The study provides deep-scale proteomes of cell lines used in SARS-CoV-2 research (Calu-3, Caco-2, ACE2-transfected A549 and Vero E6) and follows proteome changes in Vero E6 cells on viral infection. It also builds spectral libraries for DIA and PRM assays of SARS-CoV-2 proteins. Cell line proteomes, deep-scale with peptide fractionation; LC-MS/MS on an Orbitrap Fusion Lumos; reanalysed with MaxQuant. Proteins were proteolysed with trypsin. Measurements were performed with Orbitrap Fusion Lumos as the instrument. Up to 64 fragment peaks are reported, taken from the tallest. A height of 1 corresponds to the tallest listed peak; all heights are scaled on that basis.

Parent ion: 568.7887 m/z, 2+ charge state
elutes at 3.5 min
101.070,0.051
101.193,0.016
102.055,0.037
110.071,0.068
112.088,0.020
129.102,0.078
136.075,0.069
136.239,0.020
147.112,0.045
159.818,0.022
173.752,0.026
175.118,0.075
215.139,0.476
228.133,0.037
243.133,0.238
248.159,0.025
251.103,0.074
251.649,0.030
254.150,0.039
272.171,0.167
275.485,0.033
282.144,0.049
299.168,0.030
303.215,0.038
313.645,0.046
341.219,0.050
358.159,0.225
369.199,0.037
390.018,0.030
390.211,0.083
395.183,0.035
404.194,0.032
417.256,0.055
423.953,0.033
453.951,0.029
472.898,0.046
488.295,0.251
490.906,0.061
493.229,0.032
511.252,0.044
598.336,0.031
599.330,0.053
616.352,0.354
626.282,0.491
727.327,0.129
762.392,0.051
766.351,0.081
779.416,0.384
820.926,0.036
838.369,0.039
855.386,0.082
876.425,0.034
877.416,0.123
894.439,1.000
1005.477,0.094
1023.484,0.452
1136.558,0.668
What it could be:
1. LEDYQANRK 99%
Modified residues: none
Elemental formula: C48H77N15O17
Monoisotopic mass: 1135.5622 Da
Cleavages seen: 8 of 8
Order not shown by the fragments: none
Assignments: [(101.070, "imm(Q)"), (102.055, "imm(E)"), (112.088, "imm(R-NH3)"), (129.102, "y1-H2O"), (136.075, "imm(Y)"), (147.112, "y1"), (215.139, "a2"), (243.133, "b2"), (303.215, "y2"), (358.159, "b3"), (390.211, "y6 2+"), (417.256, "y3"), (488.295, "y4"), (599.330, "y5-NH3"), (616.352, "y5"), (762.392, "y6-NH3"), (779.416, "y6"), (876.425, "y7-H2O"), (877.416, "y7-NH3"), (894.439, "y7"), (1005.477, "y8-H2O"), (1023.484, "y8")]